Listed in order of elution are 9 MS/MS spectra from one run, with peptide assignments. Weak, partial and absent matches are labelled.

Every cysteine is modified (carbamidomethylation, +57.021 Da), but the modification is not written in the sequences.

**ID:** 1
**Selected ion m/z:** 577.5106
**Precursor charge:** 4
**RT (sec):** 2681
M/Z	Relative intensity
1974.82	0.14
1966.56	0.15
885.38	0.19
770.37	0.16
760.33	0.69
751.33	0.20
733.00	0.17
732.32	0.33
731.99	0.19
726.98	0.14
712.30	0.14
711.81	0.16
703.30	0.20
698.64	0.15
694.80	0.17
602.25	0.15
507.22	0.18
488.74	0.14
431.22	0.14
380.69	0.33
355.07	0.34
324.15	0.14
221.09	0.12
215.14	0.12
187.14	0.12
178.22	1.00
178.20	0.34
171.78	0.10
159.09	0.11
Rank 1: LTWHSYPSEDDDK(gg)KDDKN
Match probability: 0.45
Lower-ranked matches: LTWHSYPSEDDDKK(gg)DDKN, 0.25; LTWHSYPSEDDDKKDDK(gg)N, 0.20
These differ only in where the modification sits.
Species: Homo sapiens
Labelled peaks for the first candidate: 431.22 y6^2; 488.74 y7^2 +D; 711.81 y11^2; 760.33 y12^2 +P; 507.22 y12^3; 885.38 y14^2 +SY; 731.99 y17^3 +TWH; 215.14 b2 +LT; 751.33 y12-H2O^2; 770.37 b6-H2O; 187.14 a2; 159.09 imm. W; 732.32 y17^3 M+1

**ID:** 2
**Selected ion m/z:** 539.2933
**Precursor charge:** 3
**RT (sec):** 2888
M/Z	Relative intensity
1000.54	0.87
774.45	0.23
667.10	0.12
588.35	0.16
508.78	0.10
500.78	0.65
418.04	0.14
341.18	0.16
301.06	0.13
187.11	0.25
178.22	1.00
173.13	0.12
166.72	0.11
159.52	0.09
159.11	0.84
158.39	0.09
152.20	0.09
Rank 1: SVSLTGAPESVQK(gg)AK
Match probability: 0.85
Modified residues: a diglycine remnant of ubiquitin on K13; Error: +0.2 ppm; Species: Homo sapiens; Residues whose order the peaks leave open: S1-V2, S3-A7, P8-E9, S10-V11, Q12-K15
Labelled peaks: 588.35 y4; 774.45 y6 +SV; 1000.54 y8 +PE; 500.78 y8^2; 187.11 b2 +SV; 159.11 a2

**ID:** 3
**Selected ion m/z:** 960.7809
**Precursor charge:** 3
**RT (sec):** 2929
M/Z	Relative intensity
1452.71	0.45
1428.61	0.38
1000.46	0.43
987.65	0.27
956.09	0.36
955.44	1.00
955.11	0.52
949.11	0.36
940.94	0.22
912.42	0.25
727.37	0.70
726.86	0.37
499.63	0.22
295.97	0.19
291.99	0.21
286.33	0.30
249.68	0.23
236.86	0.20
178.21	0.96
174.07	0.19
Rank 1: KPEDVLDDDDAGSAPLK(gg)SSGQHQNDK
Match probability: 0.55
Labelled peaks: 1000.46 y9; 1452.71 y12 +PLK(gg); 726.86 y12^2; 912.42 b8; 1428.61 b14; 940.94 b17^2 +PLK(gg); 955.11 parent-NH3^3; 955.44 parent-NH3^3 M+1

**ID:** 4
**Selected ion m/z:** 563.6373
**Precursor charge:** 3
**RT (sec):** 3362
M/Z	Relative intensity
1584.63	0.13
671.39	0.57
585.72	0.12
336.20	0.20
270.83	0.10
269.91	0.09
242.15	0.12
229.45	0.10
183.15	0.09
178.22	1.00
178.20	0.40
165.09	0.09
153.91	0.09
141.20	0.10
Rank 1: LQELEK(gg)YPGIQTR
Match probability: 0.60
Labelled peaks: 671.39 y6; 336.20 y6^2; 242.15 b2 +LQ

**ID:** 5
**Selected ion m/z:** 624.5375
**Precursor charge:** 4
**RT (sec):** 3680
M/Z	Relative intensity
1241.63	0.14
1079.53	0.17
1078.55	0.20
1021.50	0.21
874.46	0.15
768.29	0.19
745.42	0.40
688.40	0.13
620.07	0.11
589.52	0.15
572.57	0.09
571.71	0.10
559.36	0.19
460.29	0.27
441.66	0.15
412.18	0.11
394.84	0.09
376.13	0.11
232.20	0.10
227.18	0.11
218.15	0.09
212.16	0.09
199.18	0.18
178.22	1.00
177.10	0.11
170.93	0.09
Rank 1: GNHETDNMNQIYGFEGEVK(gg)AK
Match probability: 0.90
Modified residues: a diglycine remnant of ubiquitin on K19; Error: +1.0 ppm; Species: Homo sapiens; Residues whose order the peaks leave open: G1-N7, M8-I11, G13-F14, A20-K21
Labelled peaks: 218.15 y2 +AK; 460.29 y3 +K(gg); 559.36 y4 +V; 688.40 y5 +E; 745.42 y6 +G; 874.46 y7 +E; 1078.55 y9 +GF; 1241.63 y10 +Y; 768.29 b7; 376.13 b7-NH3^2; 441.66 b8-NH3^2

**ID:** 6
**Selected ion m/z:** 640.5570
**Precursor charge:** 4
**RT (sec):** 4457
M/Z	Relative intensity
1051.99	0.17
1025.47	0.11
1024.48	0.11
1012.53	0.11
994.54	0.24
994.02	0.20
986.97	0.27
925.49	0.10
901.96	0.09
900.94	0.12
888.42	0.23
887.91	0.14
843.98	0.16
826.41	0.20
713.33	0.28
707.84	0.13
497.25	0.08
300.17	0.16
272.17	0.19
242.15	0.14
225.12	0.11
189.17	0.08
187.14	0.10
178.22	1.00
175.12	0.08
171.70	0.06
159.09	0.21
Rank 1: IWGTEGDSWICK(gg)SVLSEGHQR
Match probability: 0.99
Modified residues: a diglycine remnant of ubiquitin on K12; Error: +0.7 ppm; Species: Homo sapiens; Residues whose order the peaks leave open: I1-W2, G3-E5, G6-D7, S8-I10, C11-K12, S16-E17, G18-Q20
Labelled peaks: 175.12 y1 +R; 497.25 y4 +GHQ; 713.33 y6 +SE; 826.41 y7 +L; 925.49 y8 +V; 1012.53 y9 +S; 707.84 y11^2 +CK(gg); 900.94 y14^2 +SWI; 986.97 y16^2 +GD; 300.17 b2 +IW; 1051.99 b18-NH3^2; 272.17 a2; 159.09 imm. W

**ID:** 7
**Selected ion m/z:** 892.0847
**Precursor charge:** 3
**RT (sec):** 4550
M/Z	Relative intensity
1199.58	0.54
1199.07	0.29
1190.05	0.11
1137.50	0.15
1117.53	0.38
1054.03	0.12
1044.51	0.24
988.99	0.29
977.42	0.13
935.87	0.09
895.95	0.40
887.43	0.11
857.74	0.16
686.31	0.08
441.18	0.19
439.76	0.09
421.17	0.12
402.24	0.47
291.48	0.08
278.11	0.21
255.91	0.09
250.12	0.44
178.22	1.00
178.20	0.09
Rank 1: NYYEQWGK(gg)LTDCVVMRDPASK
Match probability: 0.90
Modified residues: a diglycine remnant of ubiquitin on K8; Error: +0.3 ppm; Species: Homo sapiens; Residues whose order the peaks leave open: N1-Y2, E4-Q5, G7-D17, P18-K21
Labelled peaks: 402.24 y4; 895.95 y15^2; 988.99 y16^2 +W; 1117.53 y18^2 +EQ; 1199.07 y19^2 +Y; 278.11 b2 +NY; 441.18 b3 +Y; 887.43 y15-NH3^2; 1044.51 y17-NH3^2; 250.12 a2; 421.17 YEQ internal

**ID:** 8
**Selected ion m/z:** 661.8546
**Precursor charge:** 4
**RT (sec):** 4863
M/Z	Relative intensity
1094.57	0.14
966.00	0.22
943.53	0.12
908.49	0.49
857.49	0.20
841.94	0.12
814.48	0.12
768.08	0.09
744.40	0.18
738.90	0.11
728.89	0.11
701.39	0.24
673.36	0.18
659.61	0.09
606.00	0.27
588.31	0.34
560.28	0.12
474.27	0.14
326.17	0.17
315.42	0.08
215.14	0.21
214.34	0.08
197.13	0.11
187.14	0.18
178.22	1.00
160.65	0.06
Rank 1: LTELGTVDPK(gg)NKYQELINDIAR
Match probability: 0.70
Lower-ranked matches: LTELGTVDPKNK(gg)YQELINDIAR, 0.20
These differ only in where the modification sits.
Species: Homo sapiens
Labelled peaks for the first candidate: 474.27 y4; 588.31 y5 +N; 701.39 y6 +I; 814.48 y7 +L; 943.53 y8 +E; 738.90 y12^2; 908.49 y14^2 +PK(gg); 606.00 y14^3; 966.00 y15^2 +D; 1094.57 y18^2 +GTV; 215.14 b2 +LT; 673.36 y11-NH3^2; 197.13 b2-H2O; 326.17 b3-H2O; 187.14 a2

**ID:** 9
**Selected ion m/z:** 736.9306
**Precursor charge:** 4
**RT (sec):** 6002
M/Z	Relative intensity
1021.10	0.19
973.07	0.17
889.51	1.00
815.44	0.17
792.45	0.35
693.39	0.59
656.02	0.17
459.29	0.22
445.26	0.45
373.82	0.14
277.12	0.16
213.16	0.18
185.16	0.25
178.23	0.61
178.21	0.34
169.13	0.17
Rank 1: LVNLQHLDLLNNK(gg)LVTLPVSFAQLK
Match probability: 0.60
Labelled peaks: 459.29 y4; 693.39 y6 +SF; 792.45 y7 +V; 889.51 y8 +P; 445.26 y8^2; 213.16 b2 +LV; 185.16 a2

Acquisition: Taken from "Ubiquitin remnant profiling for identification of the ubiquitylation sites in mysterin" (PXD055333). The sample derives from Homo sapiens. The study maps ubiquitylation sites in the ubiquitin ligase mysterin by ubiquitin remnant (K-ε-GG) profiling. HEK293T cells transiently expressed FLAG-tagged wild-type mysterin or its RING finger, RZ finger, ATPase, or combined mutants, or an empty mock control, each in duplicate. Sample details: strain: HEK293T; material: cells; extract: K-ε-GG ubiquitin remnant peptide enrichment. The digesting enzyme was trypsin. The fragmentation method was HCD, and the measurements were made on Orbitrap Fusion Lumos.